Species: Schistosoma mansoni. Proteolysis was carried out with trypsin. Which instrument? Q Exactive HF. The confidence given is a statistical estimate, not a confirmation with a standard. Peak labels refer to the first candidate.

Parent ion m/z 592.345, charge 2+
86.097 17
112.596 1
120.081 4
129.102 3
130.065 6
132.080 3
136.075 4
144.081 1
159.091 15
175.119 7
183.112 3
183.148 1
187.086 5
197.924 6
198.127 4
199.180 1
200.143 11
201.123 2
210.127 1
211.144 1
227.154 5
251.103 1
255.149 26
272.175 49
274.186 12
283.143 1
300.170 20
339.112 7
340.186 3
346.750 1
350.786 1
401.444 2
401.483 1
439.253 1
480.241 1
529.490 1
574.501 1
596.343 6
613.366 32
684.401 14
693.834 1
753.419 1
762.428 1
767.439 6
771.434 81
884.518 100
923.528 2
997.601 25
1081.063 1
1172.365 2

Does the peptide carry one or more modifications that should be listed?
None.

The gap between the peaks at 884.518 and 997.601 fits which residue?
Gap of 113.083 observed, consistent with residue mass 113.084 for leucine or isoleucine (L/I).

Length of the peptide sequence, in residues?
The peptide has 10 residues.

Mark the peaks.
[(86.097, "immonium L/I"), (159.091, "immonium W"), (175.119, "y1"), (183.112, "internal IS-18"), (183.148, "internal PL-28"), (201.123, "internal IS"), (211.144, "internal PL"), (272.175, "a2"), (274.186, "y2"), (300.170, "b2"), (340.186, "internal PLE"), (439.253, "internal PLEV"), (596.343, "y5-17"), (613.366, "y5"), (684.401, "y6"), (753.419, "y7-18"), (771.434, "y7"), (884.518, "y8"), (997.601, "y9")]

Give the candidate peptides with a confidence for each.
WLISAPLEVR
How sure: confident

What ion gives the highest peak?
For m/z 884.518, the assignment is y8: the last 8 residues (ISAPLEVR), charge 1+.